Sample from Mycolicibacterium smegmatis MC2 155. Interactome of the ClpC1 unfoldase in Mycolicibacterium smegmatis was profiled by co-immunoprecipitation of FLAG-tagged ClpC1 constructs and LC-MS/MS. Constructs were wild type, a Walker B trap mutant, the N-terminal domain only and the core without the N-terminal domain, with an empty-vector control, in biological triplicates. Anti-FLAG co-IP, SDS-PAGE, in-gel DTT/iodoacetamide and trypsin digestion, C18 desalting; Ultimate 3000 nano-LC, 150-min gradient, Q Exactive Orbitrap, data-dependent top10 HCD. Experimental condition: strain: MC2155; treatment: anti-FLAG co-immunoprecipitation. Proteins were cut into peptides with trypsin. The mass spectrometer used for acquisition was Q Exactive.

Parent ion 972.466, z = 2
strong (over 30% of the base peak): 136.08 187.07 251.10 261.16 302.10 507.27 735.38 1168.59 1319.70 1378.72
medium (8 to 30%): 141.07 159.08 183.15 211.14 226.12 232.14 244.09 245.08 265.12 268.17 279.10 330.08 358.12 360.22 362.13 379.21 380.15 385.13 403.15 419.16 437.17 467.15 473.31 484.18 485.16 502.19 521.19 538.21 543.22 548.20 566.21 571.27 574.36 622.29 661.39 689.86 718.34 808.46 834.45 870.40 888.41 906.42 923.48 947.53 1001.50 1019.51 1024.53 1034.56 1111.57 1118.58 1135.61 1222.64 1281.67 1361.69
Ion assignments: 261.16 is y_2, 360.22 is y_3, 473.31 is y_4, 574.36 is y_5, 661.39 is y_6, 808.46 is y_7, 923.48 is y_8, 1024.53 is y_9, 1111.57 is y_10, 1168.59 is y_11, 1281.67 is y_12, 1378.72 is y_13, 689.86 is y_13 2+, 187.07 is b_2, 302.10 is b_3, 566.21 is b_5, 1361.69 is y_13-NH3, 548.20 is b_5-H2O, 159.08 is a_2, 538.21 is a_5, 268.17 is int. PLG, 362.13 is int. DYT-H2O, 380.15 is int. DYT, 571.27 is int. PLGSTD, 136.08 is imm Y
Match: GEDYTPLGSTDFSTIVNK (0.95)
PTMs: none
Elemental formula: C85H130N20O32
Calculated monoisotopic mass: 1942.9160 Da
Cleavages seen: 14 of 17
Source protein: Extracellular ligand-binding receptor (MSMEI_2907, I7G843)
Position in protein: 218-235
Organism: Mycolicibacterium smegmatis
Order not fixed by the main ion series: G1-E2, Y4-T5, N17-K18